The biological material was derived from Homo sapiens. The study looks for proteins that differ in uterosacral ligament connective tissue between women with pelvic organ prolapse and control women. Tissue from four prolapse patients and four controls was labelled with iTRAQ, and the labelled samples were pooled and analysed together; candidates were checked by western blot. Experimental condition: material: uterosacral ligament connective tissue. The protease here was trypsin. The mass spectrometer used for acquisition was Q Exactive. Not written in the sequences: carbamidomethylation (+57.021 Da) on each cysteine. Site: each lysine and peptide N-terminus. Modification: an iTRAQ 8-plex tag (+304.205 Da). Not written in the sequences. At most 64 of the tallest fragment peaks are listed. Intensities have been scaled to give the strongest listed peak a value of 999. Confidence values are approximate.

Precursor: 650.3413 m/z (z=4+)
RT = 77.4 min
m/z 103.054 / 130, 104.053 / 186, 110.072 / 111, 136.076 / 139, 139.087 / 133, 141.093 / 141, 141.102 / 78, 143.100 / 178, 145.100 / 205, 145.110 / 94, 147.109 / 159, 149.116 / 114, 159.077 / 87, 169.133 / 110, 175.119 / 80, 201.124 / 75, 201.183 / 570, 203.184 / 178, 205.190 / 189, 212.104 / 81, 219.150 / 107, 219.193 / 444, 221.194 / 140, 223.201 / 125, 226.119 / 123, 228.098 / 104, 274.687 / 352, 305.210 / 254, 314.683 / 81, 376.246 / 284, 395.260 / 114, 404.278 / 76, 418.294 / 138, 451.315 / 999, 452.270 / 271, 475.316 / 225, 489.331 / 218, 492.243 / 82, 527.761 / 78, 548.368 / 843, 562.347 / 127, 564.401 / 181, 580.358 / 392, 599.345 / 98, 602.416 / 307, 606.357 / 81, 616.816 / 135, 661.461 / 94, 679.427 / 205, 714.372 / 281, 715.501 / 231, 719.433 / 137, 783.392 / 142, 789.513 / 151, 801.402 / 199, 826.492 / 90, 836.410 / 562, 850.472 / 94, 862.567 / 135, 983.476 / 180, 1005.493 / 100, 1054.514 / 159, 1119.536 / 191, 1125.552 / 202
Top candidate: FFDSFGNLSSASAIMGNPK
Confidence in the match: 99%
Not ruled out: none close
Chemical formula: C103[13C]14H180N28[15N]2O34S; Precursor mass error: -1.9 ppm; Bonds covered: 9 of 18; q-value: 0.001; Measured neutral mass: 2597.336 Da; Order not fixed by the main ion series: F1-F2, F5-G6, L8-I14, G16-N17
Ions assigned: 104.053 is immonium M; 274.687 is y2²⁺; 305.210 is intact tag; 451.315 is y1; 548.368 is y2; 599.345 is b2; 714.372 is b3; 719.433 is y4; 783.392 is b4-H2O; 801.402 is b4; 850.472 is y5; 1005.493 is b6; 1119.536 is b7
Probable co-eluting peptide: AVMDDFAAFVEK, charge 3, m/z 651.02; its peaks: 475.316 is b2; 580.358 is y2; 606.357 is b3; 679.427 is y3; 826.492 is y4; 836.410 is b5; 983.476 is b6; 1054.514 is b7; 1125.552 is b8